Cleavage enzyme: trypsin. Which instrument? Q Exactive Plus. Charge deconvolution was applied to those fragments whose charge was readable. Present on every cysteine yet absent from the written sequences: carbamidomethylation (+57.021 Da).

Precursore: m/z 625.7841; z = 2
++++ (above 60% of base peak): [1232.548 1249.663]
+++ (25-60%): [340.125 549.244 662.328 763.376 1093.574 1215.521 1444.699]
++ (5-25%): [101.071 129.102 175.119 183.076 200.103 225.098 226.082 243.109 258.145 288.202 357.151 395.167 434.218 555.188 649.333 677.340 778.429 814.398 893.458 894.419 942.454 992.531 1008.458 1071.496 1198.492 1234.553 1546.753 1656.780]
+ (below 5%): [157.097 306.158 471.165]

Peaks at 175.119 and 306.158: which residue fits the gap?
They sit 131.039 apart, and that matches methionine (M) (residue mass 131.040).

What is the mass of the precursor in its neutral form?
M = (m/z − 1.00728) × 2 = 1249.554 Da.

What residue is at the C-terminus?
Arginine (R).

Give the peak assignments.
y1 175.119; y2 306.158; y3 434.218; y4 549.244; y5 662.328; y6 763.376; y7 894.419; y8 1008.458; b2 243.109; b3 357.151; b2-H2O 225.098; b2-NH3 226.082; b3-NH3 340.125; b4-NH3 471.165; a1 101.071

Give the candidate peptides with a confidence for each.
{"QNNMTLDQMR": "99%"}

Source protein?
Chaperone SurA (surA, P0ABZ8), residues 106 to 115.

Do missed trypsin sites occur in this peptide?
No.

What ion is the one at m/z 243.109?
The peak at m/z 243.109 is assigned to b2, which represents the first 2 residues (QN), charge 1+.

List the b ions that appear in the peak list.
b2 and b3.